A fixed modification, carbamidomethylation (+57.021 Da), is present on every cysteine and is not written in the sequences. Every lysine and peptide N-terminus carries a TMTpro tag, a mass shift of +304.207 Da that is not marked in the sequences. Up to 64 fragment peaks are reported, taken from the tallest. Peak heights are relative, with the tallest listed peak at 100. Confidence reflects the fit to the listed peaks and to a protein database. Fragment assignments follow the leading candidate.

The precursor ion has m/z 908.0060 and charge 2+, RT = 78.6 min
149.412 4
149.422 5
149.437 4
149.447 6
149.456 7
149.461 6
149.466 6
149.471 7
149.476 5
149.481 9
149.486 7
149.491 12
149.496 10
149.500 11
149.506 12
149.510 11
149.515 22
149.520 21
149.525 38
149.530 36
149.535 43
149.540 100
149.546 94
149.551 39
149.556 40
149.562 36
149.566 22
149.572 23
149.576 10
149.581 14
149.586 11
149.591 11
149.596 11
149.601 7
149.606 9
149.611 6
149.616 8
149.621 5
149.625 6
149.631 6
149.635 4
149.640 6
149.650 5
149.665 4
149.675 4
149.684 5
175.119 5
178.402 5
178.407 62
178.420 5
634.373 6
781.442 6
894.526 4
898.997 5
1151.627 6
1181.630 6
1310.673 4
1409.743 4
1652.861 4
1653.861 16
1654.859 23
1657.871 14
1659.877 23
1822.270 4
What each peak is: y1 +R = 175.12, y9 = 1181.63, y10 +E = 1310.67, y11 +V = 1409.74, b3 +TVE = 634.37, b4 +F = 781.44, b5 +L = 894.53, b7 +QE = 1151.63, precursor-H2O++ = 899.00
Proposed sequence: TVEFLQEYIVNR
Conf.: fairly high, 90%
Modifications: only the fixed ones; Precursor mass error: +4.2 ppm; Explained intensity: 5%; Backbone bonds with an ion: 7 of 11; Protein's organism: Homo sapiens

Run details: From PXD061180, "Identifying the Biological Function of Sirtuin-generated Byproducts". The sample is from Homo sapiens. Enzyme used for proteolysis: trypsin. Fragmentation by HCD; spectra measured on Orbitrap Fusion Lumos.